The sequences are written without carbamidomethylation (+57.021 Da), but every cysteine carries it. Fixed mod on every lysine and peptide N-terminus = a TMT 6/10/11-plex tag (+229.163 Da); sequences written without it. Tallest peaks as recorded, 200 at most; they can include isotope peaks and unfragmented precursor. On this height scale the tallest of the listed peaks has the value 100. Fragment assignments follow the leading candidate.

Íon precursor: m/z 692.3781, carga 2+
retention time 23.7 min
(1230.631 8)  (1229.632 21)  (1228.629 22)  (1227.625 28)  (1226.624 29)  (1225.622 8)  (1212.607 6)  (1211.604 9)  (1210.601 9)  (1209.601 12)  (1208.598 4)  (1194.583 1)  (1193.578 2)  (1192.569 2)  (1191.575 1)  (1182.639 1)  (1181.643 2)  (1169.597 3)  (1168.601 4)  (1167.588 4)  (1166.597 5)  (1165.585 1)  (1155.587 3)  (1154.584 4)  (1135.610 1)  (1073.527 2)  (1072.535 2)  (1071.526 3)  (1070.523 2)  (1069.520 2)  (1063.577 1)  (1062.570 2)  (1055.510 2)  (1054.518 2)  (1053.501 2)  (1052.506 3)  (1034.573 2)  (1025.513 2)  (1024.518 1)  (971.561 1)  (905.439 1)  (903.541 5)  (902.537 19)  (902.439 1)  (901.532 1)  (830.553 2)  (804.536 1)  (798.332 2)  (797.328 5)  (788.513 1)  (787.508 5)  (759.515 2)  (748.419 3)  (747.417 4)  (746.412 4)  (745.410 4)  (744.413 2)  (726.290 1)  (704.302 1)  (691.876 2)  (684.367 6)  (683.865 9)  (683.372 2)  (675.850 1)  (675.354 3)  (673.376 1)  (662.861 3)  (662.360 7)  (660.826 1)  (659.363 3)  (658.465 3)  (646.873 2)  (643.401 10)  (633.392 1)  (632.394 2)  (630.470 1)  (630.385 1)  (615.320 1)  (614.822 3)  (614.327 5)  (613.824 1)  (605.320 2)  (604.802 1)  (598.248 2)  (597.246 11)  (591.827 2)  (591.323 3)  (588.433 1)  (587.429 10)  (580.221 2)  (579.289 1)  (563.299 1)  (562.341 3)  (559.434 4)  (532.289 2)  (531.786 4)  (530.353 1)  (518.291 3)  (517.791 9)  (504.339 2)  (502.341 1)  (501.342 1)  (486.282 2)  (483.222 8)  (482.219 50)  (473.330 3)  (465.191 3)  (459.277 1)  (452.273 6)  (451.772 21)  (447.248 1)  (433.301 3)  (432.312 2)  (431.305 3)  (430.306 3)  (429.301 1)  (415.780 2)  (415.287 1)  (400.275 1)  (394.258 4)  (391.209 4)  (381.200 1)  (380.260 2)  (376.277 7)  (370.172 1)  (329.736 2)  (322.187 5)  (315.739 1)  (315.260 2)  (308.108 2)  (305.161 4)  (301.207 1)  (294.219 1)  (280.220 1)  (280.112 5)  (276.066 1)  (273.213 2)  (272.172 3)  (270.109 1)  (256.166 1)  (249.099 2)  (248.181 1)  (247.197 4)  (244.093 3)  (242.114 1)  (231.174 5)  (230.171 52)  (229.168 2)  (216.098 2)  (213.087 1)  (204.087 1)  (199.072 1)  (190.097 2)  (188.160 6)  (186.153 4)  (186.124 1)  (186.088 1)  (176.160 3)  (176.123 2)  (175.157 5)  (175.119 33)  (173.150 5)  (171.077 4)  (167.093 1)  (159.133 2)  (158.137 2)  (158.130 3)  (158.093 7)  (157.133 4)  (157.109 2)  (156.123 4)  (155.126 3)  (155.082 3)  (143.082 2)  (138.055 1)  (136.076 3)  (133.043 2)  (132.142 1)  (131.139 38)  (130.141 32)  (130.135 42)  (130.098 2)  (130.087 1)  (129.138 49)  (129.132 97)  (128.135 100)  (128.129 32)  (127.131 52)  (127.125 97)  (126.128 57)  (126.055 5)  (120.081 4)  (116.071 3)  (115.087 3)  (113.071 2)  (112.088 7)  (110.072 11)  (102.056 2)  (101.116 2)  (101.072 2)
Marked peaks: Imm-E (102.06), Imm-R-17 (112.09), Imm-F (120.08), tag reporter (126.13), tag reporter (127.13), tag reporter (127.13), tag reporter (128.13), tag reporter (128.14), tag reporter (129.13), tag reporter (129.14), tag reporter (130.14), tag reporter (130.14), tag reporter (131.14), tag reporter isotope (132.14), Imm-C(cam) (133.04), y1-18 (157.11), y1-17 (158.09), y1 (175.12), y1 isotope (176.12), intact tag (230.17), intact tag isotope (231.17), y2-17 (305.16), y2 (322.19), b4^2+ (451.77), b4^2+ isotope (452.27), y3-17 (465.19), y3 (482.22), y3 isotope (483.22), b5^2+ (531.79), b5^2+ isotope (532.29), a1 (559.43), y4-17 (580.22), b1 (587.43), b1 isotope (588.43), y4 (597.25), y4 isotope (598.25), b6^2+ (605.32), a2 (630.47), b2 (658.47), precursor-18^2+ (683.37), precursor-17^2+ (683.87), precursor-17^2+ isotope (684.37), y5 (726.29), a3 (759.52), b3 (787.51), b3 isotope (788.51), y6 (797.33), y6 isotope (798.33), b4 (902.54), b4 isotope (903.54), a5 (1034.57), b5 (1062.57), b5 isotope (1063.58)
Putative peptide: KAEDCFR - 99%
Monoisotopic mass: 1382.7382 Da; Precursor mass error: +2.5 ppm; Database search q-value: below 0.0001; Protein: Xaa-Arg dipeptidase (Pm20d2, A3KG59); Residues: 284-290; Observed mass: 1382.742 Da

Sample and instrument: The sample was sourced from Mus musculus. Sample details: material: skeletal muscle. Proteolysis was carried out with trypsin. Instrument of acquisition: Q Exactive HF.